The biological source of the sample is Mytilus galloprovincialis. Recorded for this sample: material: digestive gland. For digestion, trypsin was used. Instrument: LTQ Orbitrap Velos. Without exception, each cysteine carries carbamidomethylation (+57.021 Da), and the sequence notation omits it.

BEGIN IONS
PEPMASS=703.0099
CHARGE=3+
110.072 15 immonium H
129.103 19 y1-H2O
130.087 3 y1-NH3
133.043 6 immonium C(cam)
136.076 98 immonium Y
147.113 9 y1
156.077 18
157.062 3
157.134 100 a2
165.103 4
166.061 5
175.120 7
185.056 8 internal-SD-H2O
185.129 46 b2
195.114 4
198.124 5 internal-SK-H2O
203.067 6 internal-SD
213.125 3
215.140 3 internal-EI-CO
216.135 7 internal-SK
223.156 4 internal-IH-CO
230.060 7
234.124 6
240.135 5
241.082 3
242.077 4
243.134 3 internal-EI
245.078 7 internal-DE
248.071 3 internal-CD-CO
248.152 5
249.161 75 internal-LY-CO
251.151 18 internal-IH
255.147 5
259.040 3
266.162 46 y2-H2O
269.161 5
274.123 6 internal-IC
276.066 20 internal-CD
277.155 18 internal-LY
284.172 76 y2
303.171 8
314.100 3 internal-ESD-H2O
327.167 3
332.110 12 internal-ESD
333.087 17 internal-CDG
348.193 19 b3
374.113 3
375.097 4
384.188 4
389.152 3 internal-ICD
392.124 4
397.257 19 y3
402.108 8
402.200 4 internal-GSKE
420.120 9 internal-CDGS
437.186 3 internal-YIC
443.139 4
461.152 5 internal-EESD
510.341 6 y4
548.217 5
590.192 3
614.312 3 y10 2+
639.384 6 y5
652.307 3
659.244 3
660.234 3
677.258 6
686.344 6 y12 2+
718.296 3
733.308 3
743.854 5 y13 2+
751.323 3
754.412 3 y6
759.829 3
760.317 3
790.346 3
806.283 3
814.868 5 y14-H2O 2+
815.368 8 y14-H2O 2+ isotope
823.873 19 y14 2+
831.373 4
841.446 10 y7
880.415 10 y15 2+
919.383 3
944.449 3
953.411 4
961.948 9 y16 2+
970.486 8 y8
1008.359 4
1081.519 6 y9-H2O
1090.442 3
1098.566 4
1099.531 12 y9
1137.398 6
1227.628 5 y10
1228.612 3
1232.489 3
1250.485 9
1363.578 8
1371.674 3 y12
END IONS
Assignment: ALYICDGSKEESDEIIHK
Probability correct: 99%
Modified residues: only the fixed ones; Calculated monoisotopic mass: 2105.9939 Da; Bond coverage: 15 of 17; Measured neutral mass: 2106.008 Da; Order not shown by the fragments: A1-L2, G7-S8